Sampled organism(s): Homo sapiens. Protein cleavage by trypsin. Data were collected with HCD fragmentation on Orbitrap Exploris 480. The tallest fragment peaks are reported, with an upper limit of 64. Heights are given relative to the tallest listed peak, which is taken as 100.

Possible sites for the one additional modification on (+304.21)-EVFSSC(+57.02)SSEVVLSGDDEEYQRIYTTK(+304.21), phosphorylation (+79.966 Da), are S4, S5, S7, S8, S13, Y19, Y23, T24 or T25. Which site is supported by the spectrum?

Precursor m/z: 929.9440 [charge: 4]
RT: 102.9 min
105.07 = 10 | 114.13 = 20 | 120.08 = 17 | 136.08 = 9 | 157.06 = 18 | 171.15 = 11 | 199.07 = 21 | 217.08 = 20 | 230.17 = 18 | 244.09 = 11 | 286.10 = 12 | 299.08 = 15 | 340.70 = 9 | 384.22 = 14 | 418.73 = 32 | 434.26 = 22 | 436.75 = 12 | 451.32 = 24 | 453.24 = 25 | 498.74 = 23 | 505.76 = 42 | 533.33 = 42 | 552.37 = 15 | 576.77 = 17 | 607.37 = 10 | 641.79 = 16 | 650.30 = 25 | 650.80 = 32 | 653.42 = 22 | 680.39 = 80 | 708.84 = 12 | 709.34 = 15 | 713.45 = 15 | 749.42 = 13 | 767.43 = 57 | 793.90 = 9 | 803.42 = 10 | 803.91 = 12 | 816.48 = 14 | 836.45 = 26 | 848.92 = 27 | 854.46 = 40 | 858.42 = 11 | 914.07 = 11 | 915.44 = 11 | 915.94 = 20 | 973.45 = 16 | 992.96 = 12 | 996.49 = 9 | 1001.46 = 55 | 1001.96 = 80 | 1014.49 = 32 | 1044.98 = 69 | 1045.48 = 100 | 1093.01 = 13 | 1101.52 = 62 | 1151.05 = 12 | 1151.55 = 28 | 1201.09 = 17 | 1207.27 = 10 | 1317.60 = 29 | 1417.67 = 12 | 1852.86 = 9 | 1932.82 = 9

Y19 accounts for y7++ at 607.37 and y4 at 816.48, which Y23 cannot do. When tested against y7++ at 607.37, y3 at 653.42 and y4 at 816.48, the placement at Y19 holds and the placement at T24 does not. When tested against y11++ at 915.44 and y13++ at 1001.46, the placement at Y19 holds and the placement at S13 does not. The residue carrying it is Y19: (+304.21)-EVFSSC(+57.02)SSEVVLSGDDEEY(+79.97)QRIYTTK(+304.21).

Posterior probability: 98%
Peaks accounted for: y1 451.32, y2 552.37, y3 653.42, y4 816.48, y7++ 607.37, y11++ 915.44, y13++ 1001.46, y14++ 1044.98, y16++ 1151.05, b1 434.26, b2 533.33, b3 680.39, b4 767.43, b5 854.46, b6 1014.49, b7 1101.52, b9 1317.60, y10-H2O++ 848.92, y15-NH3++ 1093.01, b4-H2O 749.42, b5-H2O 836.45, internal SE-H2O 199.07, internal SE 217.08, imm. F 120.08, imm. Y 136.08, y11++ iso1 915.94, y13++ iso1 1001.96, y14++ iso1 1045.48, y16++ iso1 1151.55